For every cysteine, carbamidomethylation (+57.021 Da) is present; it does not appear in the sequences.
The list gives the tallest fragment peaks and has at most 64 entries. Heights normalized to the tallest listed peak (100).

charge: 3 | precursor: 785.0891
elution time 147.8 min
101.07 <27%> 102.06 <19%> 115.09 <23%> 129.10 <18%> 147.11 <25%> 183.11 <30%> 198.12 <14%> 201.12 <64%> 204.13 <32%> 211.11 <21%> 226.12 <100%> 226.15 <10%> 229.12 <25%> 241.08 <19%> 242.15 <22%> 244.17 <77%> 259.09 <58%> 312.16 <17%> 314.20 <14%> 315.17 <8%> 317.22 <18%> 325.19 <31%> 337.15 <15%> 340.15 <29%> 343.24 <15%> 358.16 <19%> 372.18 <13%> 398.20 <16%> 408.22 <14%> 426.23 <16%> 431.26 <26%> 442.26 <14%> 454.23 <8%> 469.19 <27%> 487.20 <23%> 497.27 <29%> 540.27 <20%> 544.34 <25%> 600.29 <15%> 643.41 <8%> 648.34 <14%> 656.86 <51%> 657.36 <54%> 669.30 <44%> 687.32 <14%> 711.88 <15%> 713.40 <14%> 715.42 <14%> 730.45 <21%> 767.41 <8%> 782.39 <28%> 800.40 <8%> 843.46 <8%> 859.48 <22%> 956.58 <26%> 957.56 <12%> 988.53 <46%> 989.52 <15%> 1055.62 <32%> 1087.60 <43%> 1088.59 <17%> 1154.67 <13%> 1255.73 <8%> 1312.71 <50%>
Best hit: EVEEISLLQPQVEESVLNLGK (0.99)
Monoisotopic mass: 2352.2424 Da; Mass error: +1.3 ppm; Bonds covered: 17 of 20; Protein match: Nucleolar protein 56 (NOP56, O00567)
Annotated peaks:
imm Q 101.07
a1 102.06
y1-18 129.10
y1 147.11
internal QP-28 198.12
a2 201.12
y2 204.13
b2-18 211.11
internal QP 226.12
b2 229.12
internal EE-18 241.08
internal LQ 242.15
internal EE 259.09
internal ISL 314.20
y3 317.22
internal PQV 325.19
b3-18 340.15
b3 358.16
internal EEI 372.18
y4 431.26
internal SLLQ 442.26
b4-18 469.19
b4 487.20
y5 544.34
b5 600.29
y6 643.41
y12-17^2 648.34
y12^2 656.86
y12^2 13C 657.36
b6-18 669.30
b6 687.32
y13-18^2 711.88
y7 730.45
b7-18 782.39
b7 800.40
y8 859.48
y9 988.53
y10 1087.60
y12 1312.71

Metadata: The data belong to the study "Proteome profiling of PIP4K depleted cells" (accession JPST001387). Sample origin: Homo sapiens. Experimental condition: strain: U2OS; material: cells. The protease used was trypsin. The mass spectrometer was Q Exactive.